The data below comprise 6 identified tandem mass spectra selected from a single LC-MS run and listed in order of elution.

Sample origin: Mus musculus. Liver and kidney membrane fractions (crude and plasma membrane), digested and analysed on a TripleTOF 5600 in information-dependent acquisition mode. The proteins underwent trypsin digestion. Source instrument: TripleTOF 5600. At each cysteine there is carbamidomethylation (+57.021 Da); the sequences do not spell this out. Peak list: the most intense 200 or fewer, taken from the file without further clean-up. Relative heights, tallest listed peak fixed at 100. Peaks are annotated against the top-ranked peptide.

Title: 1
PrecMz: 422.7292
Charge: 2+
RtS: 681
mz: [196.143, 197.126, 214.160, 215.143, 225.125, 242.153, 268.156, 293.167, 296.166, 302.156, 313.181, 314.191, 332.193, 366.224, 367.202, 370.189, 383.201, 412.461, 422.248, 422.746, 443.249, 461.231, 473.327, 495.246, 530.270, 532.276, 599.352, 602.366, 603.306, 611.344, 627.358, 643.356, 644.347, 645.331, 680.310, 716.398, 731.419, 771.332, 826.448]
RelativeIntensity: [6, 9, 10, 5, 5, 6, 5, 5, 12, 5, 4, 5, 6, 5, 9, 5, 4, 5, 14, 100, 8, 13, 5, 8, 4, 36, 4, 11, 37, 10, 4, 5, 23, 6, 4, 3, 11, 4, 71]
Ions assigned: 332.193 y3, 461.231 y4, 532.276 y5, 603.306 y6, 302.156 y6^2, 716.398 y7, 242.153 b2, 313.181 b3, 225.125 b2-NH3, 296.166 b3-NH3, 367.202 b4-NH3, 495.246 b5-H2O
Leading candidate: QLAAEQGK
Estimated probability: 99%
PTMs: none; Backbone bonds with an ion: 5 of 7; Organism: Mus musculus; Neutral mass: 843.444 Da

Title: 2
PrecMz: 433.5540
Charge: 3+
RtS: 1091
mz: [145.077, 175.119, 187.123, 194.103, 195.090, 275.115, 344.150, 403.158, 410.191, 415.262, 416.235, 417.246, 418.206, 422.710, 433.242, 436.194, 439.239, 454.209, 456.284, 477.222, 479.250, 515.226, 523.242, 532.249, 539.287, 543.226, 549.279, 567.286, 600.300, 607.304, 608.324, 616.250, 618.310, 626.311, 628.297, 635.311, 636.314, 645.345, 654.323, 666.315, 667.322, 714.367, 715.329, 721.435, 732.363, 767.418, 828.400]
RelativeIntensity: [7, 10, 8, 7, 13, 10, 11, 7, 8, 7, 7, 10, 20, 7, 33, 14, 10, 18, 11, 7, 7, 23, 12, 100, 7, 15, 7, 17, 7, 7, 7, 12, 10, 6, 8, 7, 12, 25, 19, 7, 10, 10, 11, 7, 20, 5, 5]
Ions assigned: 175.119 y1, 418.206 y3, 532.249 y4, 645.345 y5, 732.363 y6, 195.090 b2, 454.209 b5, 567.286 b6, 654.323 b7, 767.418 b8, 515.226 y4-NH3, 628.297 y5-NH3, 714.367 y6-H2O, 715.329 y6-NH3, 436.194 b5-H2O, 549.279 b6-H2O, 636.314 b7-H2O
Leading candidate: GHTTGLSLNNER
Estimated probability: 99%
PTMs: none; Backbone bonds with an ion: 7 of 11; Organism: Mus musculus; Neutral mass: 1297.640 Da

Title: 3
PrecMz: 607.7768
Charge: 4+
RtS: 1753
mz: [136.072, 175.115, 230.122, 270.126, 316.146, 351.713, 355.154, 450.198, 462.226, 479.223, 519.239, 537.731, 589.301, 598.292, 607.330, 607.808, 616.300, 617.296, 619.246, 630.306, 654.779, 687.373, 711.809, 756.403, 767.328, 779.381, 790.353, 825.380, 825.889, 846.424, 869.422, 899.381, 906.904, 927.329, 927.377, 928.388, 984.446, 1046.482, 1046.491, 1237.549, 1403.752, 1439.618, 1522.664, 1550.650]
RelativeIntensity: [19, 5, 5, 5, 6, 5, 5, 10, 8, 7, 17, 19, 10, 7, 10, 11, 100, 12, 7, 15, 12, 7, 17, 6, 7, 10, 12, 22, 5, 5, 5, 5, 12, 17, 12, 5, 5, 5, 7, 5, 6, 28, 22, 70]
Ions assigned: 462.226 y4, 616.300 y6, 779.381 y7, 927.377 b7, 537.731 b8^2, 619.246 b9^2, 654.779 b10^2, 711.809 b12^2, 1550.650 b13, 825.380 b14^2, 906.904 b15^2, 598.292 y6-H2O, 1046.491 y10-NH3, 767.328 b13-NH3^2, 899.381 a7, 1522.664 a13, 519.239 HFYA internal, 825.889 b14^2 M+1, 928.388 b7 M+1
Leading candidate: TRENECHFYAGGQVYPGEASR
Estimated probability: 90%
PTMs: only the fixed ones; Backbone bonds with an ion: 9 of 20; Organism: Mus musculus; Neutral mass: 2427.078 Da

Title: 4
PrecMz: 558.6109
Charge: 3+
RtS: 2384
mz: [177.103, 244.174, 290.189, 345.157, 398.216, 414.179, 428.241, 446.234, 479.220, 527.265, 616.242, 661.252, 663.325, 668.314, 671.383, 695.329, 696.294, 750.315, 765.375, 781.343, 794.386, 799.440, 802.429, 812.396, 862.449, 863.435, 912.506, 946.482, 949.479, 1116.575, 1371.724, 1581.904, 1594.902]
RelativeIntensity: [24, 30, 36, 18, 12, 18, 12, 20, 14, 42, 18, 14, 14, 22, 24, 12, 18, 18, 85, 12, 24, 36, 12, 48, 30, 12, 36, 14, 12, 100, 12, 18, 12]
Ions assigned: 668.314 y6, 765.375 y7, 949.479 y9, 398.216 b3, 527.265 b4, 812.396 b7, 794.386 b7-H2O
Leading candidate: FHLEPTSPPTTDGFK
Estimated probability: 90%
PTMs: none; Backbone bonds with an ion: 6 of 14; Organism: Mus musculus; Neutral mass: 1672.811 Da

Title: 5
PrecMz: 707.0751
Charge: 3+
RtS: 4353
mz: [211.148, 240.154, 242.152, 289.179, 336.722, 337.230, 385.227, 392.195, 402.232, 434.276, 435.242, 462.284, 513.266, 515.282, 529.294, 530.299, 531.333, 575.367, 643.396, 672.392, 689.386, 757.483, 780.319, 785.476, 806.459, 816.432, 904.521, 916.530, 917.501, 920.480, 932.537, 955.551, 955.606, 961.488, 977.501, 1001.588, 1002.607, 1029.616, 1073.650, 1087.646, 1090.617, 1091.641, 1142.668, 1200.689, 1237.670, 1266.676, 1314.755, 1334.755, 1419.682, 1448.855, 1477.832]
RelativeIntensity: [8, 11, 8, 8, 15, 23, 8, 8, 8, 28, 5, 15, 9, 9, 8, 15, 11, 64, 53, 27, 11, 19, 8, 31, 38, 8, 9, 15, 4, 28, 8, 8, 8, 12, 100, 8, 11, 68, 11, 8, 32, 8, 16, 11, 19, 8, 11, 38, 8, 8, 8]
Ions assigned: 530.299 y4, 643.396 y5, 806.459 y6, 920.480 y7, 977.501 y8, 1090.617 y9, 1237.670 y10, 211.148 b2, 575.367 b6, 1029.616 b10, 385.227 y3-NH3, 242.152 LQ internal
Leading candidate: LPPGPIPLPFIGNYLQLNR
Estimated probability: 90%
PTMs: none; Backbone bonds with an ion: 9 of 18; Neutral mass: 2118.203 Da

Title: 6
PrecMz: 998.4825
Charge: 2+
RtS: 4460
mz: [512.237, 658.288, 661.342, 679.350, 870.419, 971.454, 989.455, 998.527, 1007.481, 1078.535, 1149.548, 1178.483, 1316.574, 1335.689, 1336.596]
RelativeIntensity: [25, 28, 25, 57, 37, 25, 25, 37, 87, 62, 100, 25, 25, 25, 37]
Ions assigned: 679.350 y5, 1007.481 y8, 1078.535 y9, 1149.548 y10, 971.454 b9-H2O
Leading candidate: TMLDSLWAAAQEFQAWK
Estimated probability: 90%
PTMs: none; Backbone bonds with an ion: 4 of 16; Organism: Mus musculus; Neutral mass: 1994.950 Da